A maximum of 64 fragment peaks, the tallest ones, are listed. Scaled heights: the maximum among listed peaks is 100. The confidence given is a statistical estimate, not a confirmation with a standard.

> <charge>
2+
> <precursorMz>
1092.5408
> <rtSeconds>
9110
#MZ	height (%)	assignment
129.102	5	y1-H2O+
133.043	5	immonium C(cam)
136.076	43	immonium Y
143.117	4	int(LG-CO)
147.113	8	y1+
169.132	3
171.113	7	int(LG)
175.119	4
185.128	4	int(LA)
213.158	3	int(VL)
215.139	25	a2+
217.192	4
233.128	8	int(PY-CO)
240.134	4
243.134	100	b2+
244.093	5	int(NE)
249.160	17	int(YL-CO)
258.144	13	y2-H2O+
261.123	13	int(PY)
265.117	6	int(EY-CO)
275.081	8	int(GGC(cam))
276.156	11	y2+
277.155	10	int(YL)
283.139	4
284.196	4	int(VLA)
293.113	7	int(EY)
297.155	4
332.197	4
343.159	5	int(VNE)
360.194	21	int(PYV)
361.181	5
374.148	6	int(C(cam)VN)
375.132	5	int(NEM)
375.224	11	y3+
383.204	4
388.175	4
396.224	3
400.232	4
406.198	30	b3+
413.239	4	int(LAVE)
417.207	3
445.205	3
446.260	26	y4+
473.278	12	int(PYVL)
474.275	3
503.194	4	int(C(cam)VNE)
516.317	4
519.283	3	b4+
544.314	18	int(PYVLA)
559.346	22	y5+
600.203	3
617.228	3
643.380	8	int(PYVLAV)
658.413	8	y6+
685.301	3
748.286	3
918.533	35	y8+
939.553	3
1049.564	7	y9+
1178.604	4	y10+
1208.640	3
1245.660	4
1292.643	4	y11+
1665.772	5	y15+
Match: IEYLGGC(cam)VNEMPYVLAVEK
Estimated confidence: firm
Runners-up: none in contention
Modifications: carbamidomethylation on C7
Formula: C98H154N22O30S2
Calculated monoisotopic mass: 2183.0643 Da
Share of listed intensity explained: 87%
Bond coverage: 13 of 18
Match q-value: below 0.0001
From protein: NADH-quinone oxidoreductase subunit C/D (nuoC, B4EZC8)
Location: 274-292
Order taken from the database: I1-E2, G5-V8, P12-Y13

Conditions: Species listed for the study: Candida albicans and Proteus mirabilis HI4320. Recorded for this sample: strain: HI4320; medium: KBM cell culture medium; treatment: none (unconditioned medium); time: 5 h. Digest: trypsin. Data acquired on Q Exactive HF.